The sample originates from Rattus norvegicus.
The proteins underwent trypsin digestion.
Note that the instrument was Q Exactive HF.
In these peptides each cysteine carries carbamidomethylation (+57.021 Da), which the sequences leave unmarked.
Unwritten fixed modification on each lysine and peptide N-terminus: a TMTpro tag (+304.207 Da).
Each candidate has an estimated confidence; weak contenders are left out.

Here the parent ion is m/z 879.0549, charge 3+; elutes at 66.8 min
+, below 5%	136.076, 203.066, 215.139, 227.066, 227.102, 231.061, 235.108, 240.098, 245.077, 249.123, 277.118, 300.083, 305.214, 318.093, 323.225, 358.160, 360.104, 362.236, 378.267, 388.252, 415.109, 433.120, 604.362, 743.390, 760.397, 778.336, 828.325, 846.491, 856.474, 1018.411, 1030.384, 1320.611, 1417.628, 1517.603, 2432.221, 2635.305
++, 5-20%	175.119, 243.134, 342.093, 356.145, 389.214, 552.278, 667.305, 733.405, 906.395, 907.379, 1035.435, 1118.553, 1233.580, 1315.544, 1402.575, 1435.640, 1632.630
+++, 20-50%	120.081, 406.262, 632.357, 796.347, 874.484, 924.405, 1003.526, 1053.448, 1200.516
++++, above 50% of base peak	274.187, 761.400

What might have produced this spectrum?
- TPEELEDDSDFEQEDYDVR (prob. 99%)

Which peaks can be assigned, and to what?
120.08: immonium F
136.08: immonium Y
175.12: y(1)
203.07: int. DS
215.14: int. EL-CO
227.07: int. ED-H2O
227.10: int. PE
231.06: int. DD
243.13: int. EL
245.08: int. ED
249.12: int. FE-CO
274.19: y(2)
277.12: int. FE
300.08: int. DDS-H2O
305.21: cleaved tag
318.09: int. DDS
342.09: int. EDD-H2O
356.15: int. PEE
358.16: int. LED
360.10: int. EDD
378.27: a(1)
389.21: y(3)
406.26: b(1)
433.12: int. DDSD
552.28: y(4)
604.36: a(3)
632.36: b(3)
667.31: y(5)
733.41: a(4)
743.39: b(4)-H2O
761.40: b(4)
778.34: y(6)-H2O
796.35: y(6)
846.49: a(5)
856.47: b(5)-H2O
874.48: b(5)
906.40: y(7)-H2O
907.38: y(7)-NH3
924.41: y(7)
1003.53: b(6)
1035.44: y(8)-H2O
1053.45: y(8)
1118.55: b(7)
1200.52: y(9)
1233.58: b(8)
1315.54: y(10)
1320.61: b(9)
1402.58: y(11)
1417.63: b(10)-H2O
1435.64: b(10)
1517.60: y(12)
1632.63: y(13)

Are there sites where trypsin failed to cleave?
Missed cleavages: none.

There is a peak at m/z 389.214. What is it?
The identity of the m/z 389.214 peak is y(3): the last 3 residues (DVR), charge 1+.